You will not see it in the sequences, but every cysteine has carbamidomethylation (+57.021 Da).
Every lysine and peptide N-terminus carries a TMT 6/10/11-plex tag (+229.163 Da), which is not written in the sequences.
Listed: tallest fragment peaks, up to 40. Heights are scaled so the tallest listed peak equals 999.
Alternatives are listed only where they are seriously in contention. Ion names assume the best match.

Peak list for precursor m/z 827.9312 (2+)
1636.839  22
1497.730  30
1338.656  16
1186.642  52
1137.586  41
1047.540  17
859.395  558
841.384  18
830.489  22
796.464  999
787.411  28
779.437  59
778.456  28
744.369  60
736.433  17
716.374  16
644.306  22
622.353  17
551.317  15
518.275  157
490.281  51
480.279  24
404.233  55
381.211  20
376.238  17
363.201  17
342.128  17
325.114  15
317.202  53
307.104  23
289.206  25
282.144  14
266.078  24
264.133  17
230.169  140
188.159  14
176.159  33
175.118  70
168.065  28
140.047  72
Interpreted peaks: 175.118 -> y1, 796.464 -> y8, 1137.586 -> y11, 317.202 -> b1, 404.233 -> b2, 518.275 -> b3, 744.369 -> b5, 859.395 -> b6, 1338.656 -> b11, 778.456 -> y8-H2O, 779.437 -> y8-NH3, 841.384 -> b6-H2O, 289.206 -> a1, 376.238 -> a2, 490.281 -> a3, 716.374 -> a5, 264.133 -> internal-PPS-H2O, 282.144 -> internal-PPS, 342.128 -> internal-PED, 381.211 -> internal-PPSV, 480.279 -> internal-PPSVV, 551.317 -> internal-PPSVVA, 230.169 -> intact tag
ID: SSNPEDPPSVVAAR, 99%
Modified residues: only the fixed ones | Precursor mass error: -2.8 ppm | Share of listed intensity explained: 84% | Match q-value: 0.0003 | From protein: Dipeptidyl peptidase 2 (NEMVEDRAFT_v1g84126, A7RK54) | Location: 421-434 | Protein's organism: Nematostella vectensis | Measured neutral mass: 1653.848 Da

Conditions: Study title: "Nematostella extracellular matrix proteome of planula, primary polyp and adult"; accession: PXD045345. The biological material was derived from Nematostella vectensis. Sample details: material: decellularized mesoglea (extracellular matrix). The protein sample was treated with trypsin for digestion. Mass spectrometer used: Q Exactive.